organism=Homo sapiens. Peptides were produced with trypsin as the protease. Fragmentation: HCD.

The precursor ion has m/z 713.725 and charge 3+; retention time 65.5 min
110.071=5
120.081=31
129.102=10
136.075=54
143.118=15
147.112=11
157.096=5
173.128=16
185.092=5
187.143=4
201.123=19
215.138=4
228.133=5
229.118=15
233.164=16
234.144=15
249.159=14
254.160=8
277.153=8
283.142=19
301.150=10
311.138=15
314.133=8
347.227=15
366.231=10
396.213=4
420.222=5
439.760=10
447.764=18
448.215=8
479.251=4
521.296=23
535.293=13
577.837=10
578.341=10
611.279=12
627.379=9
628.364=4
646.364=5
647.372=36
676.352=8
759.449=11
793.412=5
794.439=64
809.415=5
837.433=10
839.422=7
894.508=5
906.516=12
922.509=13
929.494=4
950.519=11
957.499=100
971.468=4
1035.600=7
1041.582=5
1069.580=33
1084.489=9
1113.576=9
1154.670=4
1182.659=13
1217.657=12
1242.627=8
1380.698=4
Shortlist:
- RPKYTIYFIYFSNVISK | 0.99
Mods: none
Chemical formula: C105H155N23O25
Matched intensity: 66%
Bond coverage: 11 of 16
From protein: Vacuolar protein sorting-associated protein 45 (VPS45, Q9NRW7)
Location: 88-104
Organism: Homo sapiens
Precursor neutral mass: 2138.153 Da
Peak labels:
147.112 → y1
234.144 → y2
347.227 → y3
647.372 → y6
794.439 → y7
957.499 → y8
479.251 → y8^2
1217.657 → y10
1380.698 → y11
254.160 → b2
646.364 → b5
759.449 → b6
922.509 → b7
1069.580 → b8
535.293 → b8^2
1182.659 → b9
129.102 → y1-H2O
215.138 → y4-NH3^2
1041.582 → a8
1154.670 → a9
173.128 → internal IS-CO
201.123 → internal IS
249.159 → internal IY-CO
277.153 → internal IY
283.142 → internal YF-CO
301.150 → internal SNV
311.138 → internal YF
448.215 → internal FSNV
120.081 → Imm-F
136.075 → Imm-Y